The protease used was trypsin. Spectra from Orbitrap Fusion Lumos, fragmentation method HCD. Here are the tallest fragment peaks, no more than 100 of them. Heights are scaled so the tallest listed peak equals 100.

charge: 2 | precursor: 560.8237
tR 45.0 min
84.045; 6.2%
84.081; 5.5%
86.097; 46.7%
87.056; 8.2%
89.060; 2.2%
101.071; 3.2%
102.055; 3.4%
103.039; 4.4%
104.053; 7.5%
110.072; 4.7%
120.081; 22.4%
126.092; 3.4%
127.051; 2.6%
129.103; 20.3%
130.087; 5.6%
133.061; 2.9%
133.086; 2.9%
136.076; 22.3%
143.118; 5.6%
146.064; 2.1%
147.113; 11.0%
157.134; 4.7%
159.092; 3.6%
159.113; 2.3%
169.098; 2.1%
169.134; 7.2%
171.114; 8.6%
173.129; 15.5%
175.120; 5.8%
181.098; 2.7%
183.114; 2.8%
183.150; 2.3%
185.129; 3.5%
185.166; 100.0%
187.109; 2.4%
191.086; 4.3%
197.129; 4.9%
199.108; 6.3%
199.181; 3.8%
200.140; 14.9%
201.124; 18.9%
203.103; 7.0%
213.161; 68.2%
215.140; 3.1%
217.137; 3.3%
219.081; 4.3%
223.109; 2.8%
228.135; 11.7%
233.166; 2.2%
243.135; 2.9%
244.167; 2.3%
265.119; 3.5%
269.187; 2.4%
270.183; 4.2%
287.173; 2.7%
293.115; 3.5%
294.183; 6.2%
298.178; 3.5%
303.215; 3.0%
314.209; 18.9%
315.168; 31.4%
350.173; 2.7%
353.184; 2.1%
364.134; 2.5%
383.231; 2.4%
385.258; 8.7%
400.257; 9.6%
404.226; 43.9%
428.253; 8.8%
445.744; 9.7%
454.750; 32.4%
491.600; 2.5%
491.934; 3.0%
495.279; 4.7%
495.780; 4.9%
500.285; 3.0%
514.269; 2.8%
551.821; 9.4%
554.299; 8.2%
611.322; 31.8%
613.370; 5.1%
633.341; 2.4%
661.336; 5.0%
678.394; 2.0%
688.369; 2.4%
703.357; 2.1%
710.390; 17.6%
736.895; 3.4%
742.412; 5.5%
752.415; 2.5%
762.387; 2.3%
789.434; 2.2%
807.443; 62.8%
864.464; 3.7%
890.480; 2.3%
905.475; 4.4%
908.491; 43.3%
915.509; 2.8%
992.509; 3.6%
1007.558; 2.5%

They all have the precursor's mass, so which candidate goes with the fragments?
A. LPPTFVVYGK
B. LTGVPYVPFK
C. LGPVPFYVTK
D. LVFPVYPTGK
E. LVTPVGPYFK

(E)
Count the b and y ions that match: 2 for A, 4 for B, 3 for C, 5 for D and 12 for E.

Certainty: 99%
Ions assigned: 185.166 is a2, 213.161 is b2, 807.443 is y7, 86.097 is L/I immonium, 404.226 is y7^2, 908.491 is y8, 454.750 is y8^2, 611.322 is y5, 120.081 is F immonium, 136.076 is Y immonium, 129.103 is y1-H2O, 314.209 is b3, 201.124 is int. VT, 710.390 is y6, 173.129 is int. VT-CO, 147.113 is y1, 445.744 is y8-H2O^2, 551.821 is parent-H2O^2, 171.114 is int. TP-CO, 554.299 is y4, 169.134 is int. PV-CO, 199.108 is int. TP, 294.183 is y2, 130.087 is y1-NH3, 84.081 is K-NH3 immonium, 661.336 is int. PVGPYF, 197.129 is int. PV, 495.780 is y9-H2O^2+i, 495.279 is y9-H2O^2, 298.178 is int. VTP, 183.114 is int. VT-H2O, 514.269 is int. PVGPY, 181.098 is int. TP-H2O, 1007.558 is y9, 890.480 is y8-H2O